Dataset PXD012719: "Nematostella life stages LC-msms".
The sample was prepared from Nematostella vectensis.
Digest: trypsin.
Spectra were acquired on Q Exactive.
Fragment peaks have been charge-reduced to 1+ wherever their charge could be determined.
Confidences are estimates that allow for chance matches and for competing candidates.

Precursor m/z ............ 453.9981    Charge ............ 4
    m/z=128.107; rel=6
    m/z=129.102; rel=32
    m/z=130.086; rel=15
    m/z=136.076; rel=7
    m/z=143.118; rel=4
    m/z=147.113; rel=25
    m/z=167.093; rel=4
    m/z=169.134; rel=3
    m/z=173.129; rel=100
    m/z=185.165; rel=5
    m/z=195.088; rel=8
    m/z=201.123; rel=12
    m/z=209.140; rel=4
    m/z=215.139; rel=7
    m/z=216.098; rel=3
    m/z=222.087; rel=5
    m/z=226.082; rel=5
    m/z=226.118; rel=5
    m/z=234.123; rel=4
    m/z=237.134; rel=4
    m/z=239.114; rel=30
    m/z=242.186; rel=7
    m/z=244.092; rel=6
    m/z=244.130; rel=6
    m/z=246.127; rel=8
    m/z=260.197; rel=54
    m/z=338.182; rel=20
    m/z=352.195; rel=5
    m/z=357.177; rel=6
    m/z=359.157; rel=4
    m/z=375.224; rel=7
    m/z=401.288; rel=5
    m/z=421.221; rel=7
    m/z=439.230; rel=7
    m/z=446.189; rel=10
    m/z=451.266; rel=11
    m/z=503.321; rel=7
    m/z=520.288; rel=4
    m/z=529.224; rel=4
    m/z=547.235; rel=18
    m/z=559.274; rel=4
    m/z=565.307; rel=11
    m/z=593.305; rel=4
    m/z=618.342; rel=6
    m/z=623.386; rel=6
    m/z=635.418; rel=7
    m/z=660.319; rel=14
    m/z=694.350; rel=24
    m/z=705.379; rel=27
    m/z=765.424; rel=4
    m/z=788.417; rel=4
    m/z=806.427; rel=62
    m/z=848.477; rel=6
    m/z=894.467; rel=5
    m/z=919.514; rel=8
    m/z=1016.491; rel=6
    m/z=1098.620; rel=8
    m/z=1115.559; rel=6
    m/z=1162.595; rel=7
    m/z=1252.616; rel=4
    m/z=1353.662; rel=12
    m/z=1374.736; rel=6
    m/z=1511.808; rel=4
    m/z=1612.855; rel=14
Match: SLTHVLNELTSDKDLK [99%]
Modifications: none
Molecular formula: C78H133N21O28
Explained intensity: 73%
Bond coverage: 13 of 15
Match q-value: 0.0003
Source protein: All-trans-retinol 13,14-reductase (NEMVEDRAFT_v1g183264, A7RY06)
Position in protein: 259-274
Species: Nematostella vectensis
Observed mass: 1811.963 Da
Stretches of unproven order: S1-L2, V5-L6
Fragment ions:
    m/z=128.107; rel=6; ann=?
    m/z=129.102; rel=32; ann=y1-H2O
    m/z=130.086; rel=15; ann=y1-NH3
    m/z=136.076; rel=7; ann=?
    m/z=143.118; rel=4; ann=?
    m/z=147.113; rel=25; ann=y1
    m/z=167.093; rel=4; ann=?
    m/z=169.134; rel=3; ann=?
    m/z=173.129; rel=100; ann=a2
    m/z=185.165; rel=5; ann=?
    m/z=195.088; rel=8; ann=?
    m/z=201.123; rel=12; ann=b2
    m/z=209.140; rel=4; ann=internal HV-CO
    m/z=215.139; rel=7; ann=internal LT
    m/z=216.098; rel=3; ann=internal NE-CO
    m/z=222.087; rel=5; ann=?
    m/z=226.082; rel=5; ann=internal NE-H2O
    m/z=226.118; rel=5; ann=?
    m/z=234.123; rel=4; ann=?
    m/z=237.134; rel=4; ann=internal HV
    m/z=239.114; rel=30; ann=internal TH
    m/z=242.186; rel=7; ann=y2-H2O
    m/z=244.092; rel=6; ann=internal NE
    m/z=244.130; rel=6; ann=internal DK
    m/z=246.127; rel=8; ann=?
    m/z=260.197; rel=54; ann=y2
    m/z=338.182; rel=20; ann=internal THV
    m/z=352.195; rel=5; ann=internal LTH
    m/z=357.177; rel=6; ann=internal LNE
    m/z=359.157; rel=4; ann=internal DKD
    m/z=375.224; rel=7; ann=y3
    m/z=401.288; rel=5; ann=?
    m/z=421.221; rel=7; ann=b4-H2O
    m/z=439.230; rel=7; ann=b4
    m/z=446.189; rel=10; ann=internal SDKD
    m/z=451.266; rel=11; ann=internal LTHV
    m/z=503.321; rel=7; ann=y4
    m/z=520.288; rel=4; ann=b5-H2O
    m/z=529.224; rel=4; ann=?
    m/z=547.235; rel=18; ann=?
    m/z=559.274; rel=4; ann=?
    m/z=565.307; rel=11; ann=?
    m/z=593.305; rel=4; ann=?
    m/z=618.342; rel=6; ann=y5
    m/z=623.386; rel=6; ann=?
    m/z=635.418; rel=7; ann=?
    m/z=660.319; rel=14; ann=?
    m/z=694.350; rel=24; ann=?
    m/z=705.379; rel=27; ann=y6
    m/z=765.424; rel=4; ann=b7
    m/z=788.417; rel=4; ann=y7-H2O
    m/z=806.427; rel=62; ann=y7
    m/z=848.477; rel=6; ann=?
    m/z=894.467; rel=5; ann=b8
    m/z=919.514; rel=8; ann=y8
    m/z=1016.491; rel=6; ann=?
    m/z=1098.620; rel=8; ann=?
    m/z=1115.559; rel=6; ann=?
    m/z=1162.595; rel=7; ann=y10
    m/z=1252.616; rel=4; ann=?
    m/z=1353.662; rel=12; ann=?
    m/z=1374.736; rel=6; ann=y12
    m/z=1511.808; rel=4; ann=y13
    m/z=1612.855; rel=14; ann=y14